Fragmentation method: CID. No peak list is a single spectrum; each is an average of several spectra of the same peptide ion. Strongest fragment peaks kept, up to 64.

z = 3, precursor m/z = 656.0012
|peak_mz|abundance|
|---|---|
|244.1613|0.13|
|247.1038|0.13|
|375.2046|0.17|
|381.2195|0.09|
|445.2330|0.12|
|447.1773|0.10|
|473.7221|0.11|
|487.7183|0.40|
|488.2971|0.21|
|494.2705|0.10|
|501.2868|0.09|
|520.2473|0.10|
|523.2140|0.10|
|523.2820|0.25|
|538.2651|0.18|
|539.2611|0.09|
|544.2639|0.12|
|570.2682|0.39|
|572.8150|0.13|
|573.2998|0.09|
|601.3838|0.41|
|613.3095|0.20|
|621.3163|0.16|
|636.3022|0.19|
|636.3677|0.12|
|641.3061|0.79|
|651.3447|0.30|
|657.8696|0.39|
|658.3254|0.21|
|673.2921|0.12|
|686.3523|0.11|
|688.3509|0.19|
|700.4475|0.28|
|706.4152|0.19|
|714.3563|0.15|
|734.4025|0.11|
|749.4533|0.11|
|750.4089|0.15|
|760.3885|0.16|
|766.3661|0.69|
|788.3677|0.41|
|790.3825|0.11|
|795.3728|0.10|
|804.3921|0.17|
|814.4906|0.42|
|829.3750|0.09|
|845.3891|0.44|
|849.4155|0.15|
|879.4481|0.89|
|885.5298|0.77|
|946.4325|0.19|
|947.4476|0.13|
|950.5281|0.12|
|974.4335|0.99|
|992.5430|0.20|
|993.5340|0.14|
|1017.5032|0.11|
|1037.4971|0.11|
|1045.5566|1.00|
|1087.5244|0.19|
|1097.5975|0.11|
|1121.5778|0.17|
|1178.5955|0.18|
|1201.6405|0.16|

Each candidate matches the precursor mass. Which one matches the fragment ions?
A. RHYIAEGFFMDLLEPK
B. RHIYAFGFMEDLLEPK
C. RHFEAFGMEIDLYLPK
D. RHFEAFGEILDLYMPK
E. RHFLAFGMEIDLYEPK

RHFEAFGEILDLYMPK, choice D. b and y ions matched: 3 for A, 4 for B, 7 for C, 18 for D and 1 for E.

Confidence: 0.99
Fragment matches: y2 244.16, y3 375.20, y4 538.27, y5 651.34, y6 766.37, y7 879.45, y8 992.54, y9 1121.58, y10 1178.60, b4 570.27, b5 641.31, b6 788.37, b7 845.39, b8 974.43, b8++ 487.72, b9 1087.52, b9++ 544.26, b11++ 658.33, y4-H2O 520.25, a5 613.31, a6 760.39, a8 946.43, internal-DLYM 523.21, y4 iso1 539.26, a8 iso1 947.45, y8 iso1 993.53